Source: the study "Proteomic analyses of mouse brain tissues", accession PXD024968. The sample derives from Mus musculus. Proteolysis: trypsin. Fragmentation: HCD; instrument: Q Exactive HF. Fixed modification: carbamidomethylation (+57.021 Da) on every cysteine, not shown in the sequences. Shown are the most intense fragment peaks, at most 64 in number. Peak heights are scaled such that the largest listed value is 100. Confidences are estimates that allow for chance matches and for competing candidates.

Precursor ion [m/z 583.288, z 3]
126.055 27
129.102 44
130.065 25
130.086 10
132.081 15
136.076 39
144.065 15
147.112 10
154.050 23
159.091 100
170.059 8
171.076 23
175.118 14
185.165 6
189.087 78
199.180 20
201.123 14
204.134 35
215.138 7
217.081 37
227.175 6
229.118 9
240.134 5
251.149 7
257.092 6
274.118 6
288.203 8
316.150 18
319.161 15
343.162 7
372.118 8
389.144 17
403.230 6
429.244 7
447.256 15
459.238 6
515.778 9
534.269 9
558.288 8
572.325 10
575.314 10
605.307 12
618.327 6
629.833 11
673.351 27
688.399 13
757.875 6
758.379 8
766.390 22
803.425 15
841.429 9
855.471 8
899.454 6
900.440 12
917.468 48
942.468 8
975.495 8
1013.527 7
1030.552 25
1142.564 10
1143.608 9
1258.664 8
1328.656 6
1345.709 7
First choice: SEWSDLLNDLQKDGK, probability 99%
Mods: none
Molecular formula: C75H118N20O28
Calculated mass: 1746.8424 Da
Bonds covered: 13 of 14
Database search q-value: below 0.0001
Protein: ATP-dependent 6-phosphofructokinase, muscle type (Pfkm, P47857)
Residues: 130-144
Organism: Mus musculus
Neutral mass: 1746.842 Da
Stretches of unproven order: S1-E2
Assignments:
- y1-H2O, 129.10
- y1-NH3, 130.09
- y1, 147.11
- immonium W, 159.09
- a2, 189.09
- internal-LL-CO, 199.18
- internal-DL-CO, 201.12
- y2, 204.13
- b2, 217.08
- internal-LL, 227.18
- internal-DL, 229.12
- internal-WS, 274.12
- internal-SDL, 316.15
- y3, 319.16
- internal-LND, 343.16
- internal-WSD, 389.14
- y4-H2O, 429.24
- y4, 447.26
- y8++, 459.24
- y9++, 515.78
- y5-NH3, 558.29
- y10++, 572.33
- y5, 575.31
- y11++, 629.83
- y12++, 673.35
- y6, 688.40
- y13-NH3++, 757.88
- y13-NH3++ 13C, 758.38
- y13++, 766.39
- y7, 803.43
- y8-H2O, 899.45
- y8-NH3, 900.44
- y8, 917.47
- y9-NH3, 1013.53
- y9, 1030.55
- y11, 1258.66
- y12-NH3, 1328.66